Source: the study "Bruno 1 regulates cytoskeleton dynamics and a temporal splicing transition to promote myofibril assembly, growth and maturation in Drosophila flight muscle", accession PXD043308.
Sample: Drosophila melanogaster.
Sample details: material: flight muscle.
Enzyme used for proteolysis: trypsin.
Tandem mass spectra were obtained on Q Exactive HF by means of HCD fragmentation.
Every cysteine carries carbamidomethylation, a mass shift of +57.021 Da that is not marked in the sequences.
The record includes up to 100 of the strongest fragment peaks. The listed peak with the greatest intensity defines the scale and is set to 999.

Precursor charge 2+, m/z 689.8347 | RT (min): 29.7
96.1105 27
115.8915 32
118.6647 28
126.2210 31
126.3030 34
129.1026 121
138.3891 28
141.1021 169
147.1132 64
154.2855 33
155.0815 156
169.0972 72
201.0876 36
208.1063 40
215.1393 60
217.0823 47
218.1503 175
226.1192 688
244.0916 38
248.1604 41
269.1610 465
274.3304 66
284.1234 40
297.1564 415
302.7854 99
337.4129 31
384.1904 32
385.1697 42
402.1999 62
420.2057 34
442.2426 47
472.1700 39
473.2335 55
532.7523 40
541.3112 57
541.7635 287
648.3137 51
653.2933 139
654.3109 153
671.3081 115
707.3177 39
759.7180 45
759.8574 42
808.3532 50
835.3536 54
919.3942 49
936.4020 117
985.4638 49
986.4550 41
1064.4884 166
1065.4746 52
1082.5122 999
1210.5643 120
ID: APGAPGEEEVGHTK (firm)
Molecular formula: C58H91N17O22; Calculated monoisotopic mass: 1377.6525 Da; Mass error: +1.7 ppm; Explained intensity: 67%; Observed mass: 1377.655 Da; Residues the ladder does not order: G6-E9, G11-H12
Fragment ions: 1082.5122 is y(10), 226.1192 is b(3), 269.1610 is a(4), 297.1564 is b(4), 541.7635 is y(10)^2, 141.1021 is a(2), 155.0815 is internal PG, 654.3109 is y(13)^2, 129.1026 is y(1)-H2O, 1210.5643 is y(12), 169.0972 is b(2), 147.1132 is y(1), 541.3112 is y(5), 985.4638 is y(9), 442.2426 is y(4), 248.1604 is y(2), 532.7523 is y(10)-H2O^2, 208.1063 is b(3)-H2O, 284.1234 is internal PGE